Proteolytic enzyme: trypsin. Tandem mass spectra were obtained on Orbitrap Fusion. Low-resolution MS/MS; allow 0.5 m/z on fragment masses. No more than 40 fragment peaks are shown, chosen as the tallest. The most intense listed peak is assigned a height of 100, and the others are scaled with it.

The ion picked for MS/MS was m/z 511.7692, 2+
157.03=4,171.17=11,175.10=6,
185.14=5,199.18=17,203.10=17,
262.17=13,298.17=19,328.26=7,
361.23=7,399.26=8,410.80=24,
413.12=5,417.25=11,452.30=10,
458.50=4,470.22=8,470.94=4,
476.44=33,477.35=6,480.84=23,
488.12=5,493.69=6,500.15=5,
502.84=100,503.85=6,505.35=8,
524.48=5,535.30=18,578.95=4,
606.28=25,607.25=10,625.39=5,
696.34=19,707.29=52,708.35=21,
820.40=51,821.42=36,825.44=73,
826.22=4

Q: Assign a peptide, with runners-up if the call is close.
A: TTITAC(+57.02)LSR
Confidence: 99%
Not ruled out: none in contention

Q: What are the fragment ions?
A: [(157.03, "y1-H2O"), (185.14, "b2-H2O"), (203.10, "b2"), (262.17, "y2"), (298.17, "b3-H2O"), (399.26, "b4-H2O"), (410.80, "y7++"), (417.25, "b4"), (452.30, "y8-H2O++"), (470.22, "b5-H2O"), (488.12, "b5"), (502.84, "p-H2O++"), (535.30, "y4"), (606.28, "y5"), (607.25, "y5 iso1"), (707.29, "y6"), (708.35, "y6 iso1"), (820.40, "y7")]

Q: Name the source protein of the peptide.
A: Carbon monoxide dehydrogenase (B2M23_08405, A0AAC9W347), residues 14 to 22.